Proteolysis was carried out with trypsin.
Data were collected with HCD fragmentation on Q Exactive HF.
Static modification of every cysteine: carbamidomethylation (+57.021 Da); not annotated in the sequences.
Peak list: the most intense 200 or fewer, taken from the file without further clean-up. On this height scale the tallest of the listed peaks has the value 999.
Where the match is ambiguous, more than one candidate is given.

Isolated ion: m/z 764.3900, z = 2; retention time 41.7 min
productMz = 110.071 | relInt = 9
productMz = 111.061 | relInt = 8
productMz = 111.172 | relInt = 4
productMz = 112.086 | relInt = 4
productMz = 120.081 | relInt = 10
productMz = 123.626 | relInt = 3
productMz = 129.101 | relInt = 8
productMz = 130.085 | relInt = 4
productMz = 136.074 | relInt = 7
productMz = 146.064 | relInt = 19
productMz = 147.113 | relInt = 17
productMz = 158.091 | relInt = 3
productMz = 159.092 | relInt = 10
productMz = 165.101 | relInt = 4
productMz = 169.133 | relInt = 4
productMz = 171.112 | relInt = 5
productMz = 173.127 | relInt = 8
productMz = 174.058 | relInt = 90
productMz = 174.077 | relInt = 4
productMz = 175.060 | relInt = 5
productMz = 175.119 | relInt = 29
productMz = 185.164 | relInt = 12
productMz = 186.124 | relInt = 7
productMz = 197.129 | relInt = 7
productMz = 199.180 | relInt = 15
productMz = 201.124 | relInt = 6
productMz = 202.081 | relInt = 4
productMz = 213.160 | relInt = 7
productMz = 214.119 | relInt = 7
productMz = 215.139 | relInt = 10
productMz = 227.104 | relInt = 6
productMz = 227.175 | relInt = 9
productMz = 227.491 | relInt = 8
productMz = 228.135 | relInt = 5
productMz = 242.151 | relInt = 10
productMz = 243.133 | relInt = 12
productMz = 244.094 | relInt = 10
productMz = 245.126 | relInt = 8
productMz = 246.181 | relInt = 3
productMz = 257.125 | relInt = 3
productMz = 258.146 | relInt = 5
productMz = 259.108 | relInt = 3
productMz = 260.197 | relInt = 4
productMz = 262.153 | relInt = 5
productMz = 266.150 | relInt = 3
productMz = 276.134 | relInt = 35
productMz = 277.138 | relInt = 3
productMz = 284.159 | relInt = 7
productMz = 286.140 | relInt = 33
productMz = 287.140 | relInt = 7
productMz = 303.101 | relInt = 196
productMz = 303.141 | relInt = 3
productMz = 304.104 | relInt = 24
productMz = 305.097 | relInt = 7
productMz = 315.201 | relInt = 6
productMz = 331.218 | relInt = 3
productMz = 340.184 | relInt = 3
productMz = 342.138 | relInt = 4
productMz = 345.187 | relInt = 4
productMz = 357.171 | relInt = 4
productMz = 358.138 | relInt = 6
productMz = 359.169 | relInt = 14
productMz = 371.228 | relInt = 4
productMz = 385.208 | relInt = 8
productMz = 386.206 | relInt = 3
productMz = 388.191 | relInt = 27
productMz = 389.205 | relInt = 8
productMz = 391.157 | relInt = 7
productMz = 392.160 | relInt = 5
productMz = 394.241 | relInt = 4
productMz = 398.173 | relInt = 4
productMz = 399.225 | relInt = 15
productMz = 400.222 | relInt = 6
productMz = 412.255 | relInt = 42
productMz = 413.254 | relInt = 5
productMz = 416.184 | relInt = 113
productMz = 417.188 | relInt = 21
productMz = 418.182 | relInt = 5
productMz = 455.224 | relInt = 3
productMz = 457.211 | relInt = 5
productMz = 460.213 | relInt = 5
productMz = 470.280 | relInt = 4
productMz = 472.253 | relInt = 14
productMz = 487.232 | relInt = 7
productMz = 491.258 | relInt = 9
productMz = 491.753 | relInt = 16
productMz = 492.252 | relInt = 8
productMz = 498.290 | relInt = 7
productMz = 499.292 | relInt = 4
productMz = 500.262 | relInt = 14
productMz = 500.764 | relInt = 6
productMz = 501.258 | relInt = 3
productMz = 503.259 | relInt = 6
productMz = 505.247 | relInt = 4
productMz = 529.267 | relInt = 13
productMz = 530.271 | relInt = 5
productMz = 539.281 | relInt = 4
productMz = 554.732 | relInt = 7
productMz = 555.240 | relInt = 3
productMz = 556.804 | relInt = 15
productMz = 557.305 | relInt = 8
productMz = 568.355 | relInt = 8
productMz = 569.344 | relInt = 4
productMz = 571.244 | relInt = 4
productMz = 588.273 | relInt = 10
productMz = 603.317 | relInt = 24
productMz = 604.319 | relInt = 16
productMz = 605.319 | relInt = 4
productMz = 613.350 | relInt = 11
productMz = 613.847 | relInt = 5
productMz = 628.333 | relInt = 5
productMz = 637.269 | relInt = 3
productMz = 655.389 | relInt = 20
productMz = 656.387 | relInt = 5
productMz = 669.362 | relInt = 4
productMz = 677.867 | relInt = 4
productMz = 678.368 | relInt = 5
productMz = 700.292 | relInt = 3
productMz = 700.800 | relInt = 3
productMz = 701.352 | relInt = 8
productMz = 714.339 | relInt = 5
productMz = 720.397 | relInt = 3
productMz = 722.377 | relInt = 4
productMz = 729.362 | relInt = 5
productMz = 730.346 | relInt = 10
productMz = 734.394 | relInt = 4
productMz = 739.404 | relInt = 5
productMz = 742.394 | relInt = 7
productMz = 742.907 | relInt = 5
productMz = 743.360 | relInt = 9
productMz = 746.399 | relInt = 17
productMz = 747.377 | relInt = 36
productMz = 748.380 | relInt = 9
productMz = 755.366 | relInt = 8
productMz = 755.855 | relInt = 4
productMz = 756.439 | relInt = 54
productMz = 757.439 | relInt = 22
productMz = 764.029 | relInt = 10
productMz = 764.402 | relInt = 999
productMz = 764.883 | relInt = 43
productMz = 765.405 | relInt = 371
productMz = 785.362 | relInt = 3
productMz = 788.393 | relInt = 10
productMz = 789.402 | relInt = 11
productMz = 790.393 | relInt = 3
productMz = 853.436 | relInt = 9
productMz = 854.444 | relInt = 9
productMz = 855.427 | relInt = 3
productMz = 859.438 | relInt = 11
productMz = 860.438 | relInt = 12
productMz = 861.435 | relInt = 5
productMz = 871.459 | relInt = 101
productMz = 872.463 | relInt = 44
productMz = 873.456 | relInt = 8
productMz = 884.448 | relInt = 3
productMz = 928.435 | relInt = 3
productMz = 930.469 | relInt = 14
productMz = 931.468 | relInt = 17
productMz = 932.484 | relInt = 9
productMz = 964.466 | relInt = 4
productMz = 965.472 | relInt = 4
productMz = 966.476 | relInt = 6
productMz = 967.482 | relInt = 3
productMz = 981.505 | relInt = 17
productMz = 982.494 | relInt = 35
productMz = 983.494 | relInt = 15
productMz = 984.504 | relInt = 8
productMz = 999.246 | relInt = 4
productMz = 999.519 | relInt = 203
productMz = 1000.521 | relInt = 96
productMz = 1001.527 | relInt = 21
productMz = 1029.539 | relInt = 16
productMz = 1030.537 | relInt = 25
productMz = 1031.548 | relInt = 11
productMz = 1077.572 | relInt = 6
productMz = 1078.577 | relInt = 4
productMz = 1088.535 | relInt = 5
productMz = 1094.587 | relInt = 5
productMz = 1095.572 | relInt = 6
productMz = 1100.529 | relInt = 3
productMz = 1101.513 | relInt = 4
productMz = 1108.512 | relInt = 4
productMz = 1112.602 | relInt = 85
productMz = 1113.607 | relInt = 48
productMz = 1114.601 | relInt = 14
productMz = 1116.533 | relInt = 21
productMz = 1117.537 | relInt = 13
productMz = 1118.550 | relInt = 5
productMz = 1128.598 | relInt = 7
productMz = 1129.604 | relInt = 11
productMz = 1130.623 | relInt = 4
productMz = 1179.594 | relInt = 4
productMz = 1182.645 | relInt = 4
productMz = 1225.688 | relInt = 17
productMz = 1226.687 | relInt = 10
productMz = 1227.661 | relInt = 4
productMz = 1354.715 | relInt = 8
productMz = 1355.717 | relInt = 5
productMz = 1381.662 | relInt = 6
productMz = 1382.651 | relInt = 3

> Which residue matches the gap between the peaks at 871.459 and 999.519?
The interval measures 128.060 and matches glutamine (Q), residue mass 128.059.

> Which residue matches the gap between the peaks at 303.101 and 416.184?
Gap of 113.083 observed, consistent with residue mass 113.084 for leucine or isoleucine (L/I).

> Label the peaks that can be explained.
112.086 is Imm-R-NH3; 129.101 is y1-H2O; 130.085 is y1-NH3; 146.064 is a1; 147.113 is y1; 174.058 is b1; 175.060 is b1 13C; 199.180 is internal LI-CO; 201.124 is y2-NH3; 215.139 is internal EL-CO; 227.175 is internal LI; 242.151 is internal IQ; 243.133 is internal EL; 244.094 is internal QD; 266.150 is internal PPA; 303.101 is b2; 304.104 is b2 13C; 315.201 is y3; 345.187 is internal TSR; 388.191 is a3; 394.241 is y4-H2O; 398.173 is b3-H2O; 412.255 is y4; 413.254 is y4 13C; 416.184 is b3; 417.188 is b3 13C; 460.213 is internal DTSR; 491.258 is y9-H2O 2+; 491.753 is y9-NH3 2+; 492.252 is y9-NH3 2+ 13C; 500.262 is y9 2+; 500.764 is y9 2+ 13C; 529.267 is b4; 530.271 is b4 13C; 556.804 is y10 2+; 557.305 is y10 2+ 13C; 568.355 is y5; 613.350 is y11 2+; 613.847 is y11 2+ 13C; 655.389 is y6; 656.387 is y6 13C; 669.362 is y12-NH3 2+; 677.867 is y12 2+; 678.368 is y12 2+ 13C; 739.404 is y7-NH3; 756.439 is y7; 757.439 is y7 13C; 854.444 is y8-NH3; 871.459 is y8; 872.463 is y8 13C; 981.505 is y9-H2O; 982.494 is y9-NH3; 983.494 is y9-NH3 13C; 984.504 is y9-NH3 13C2; 999.519 is y9; 1000.521 is y9 13C; 1001.527 is y9 13C2; 1088.535 is a9; 1094.587 is y10-H2O; 1095.572 is y10-NH3; 1112.602 is y10; 1113.607 is y10 13C; 1114.601 is y10 13C2; 1116.533 is b9; 1117.537 is b9 13C; 1118.550 is b9 13C2; 1225.688 is y11; 1226.687 is y11 13C; 1354.715 is y12; 1355.717 is y12 13C; 1381.662 is b12

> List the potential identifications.
[Acetyl]-MELIQDTSRPPAK
Conf.: 0.99
Likely co-fragmented peptide: GDILVVAAGQPEMVK, 2+, precursor 763.92. Ions: 246.181 is y2; 286.140 is b3; 399.225 is b4; 498.290 is b5; 603.317 is y5; 788.393 is y7; 930.469 is y9; 1029.539 is y10; 1128.598 is y11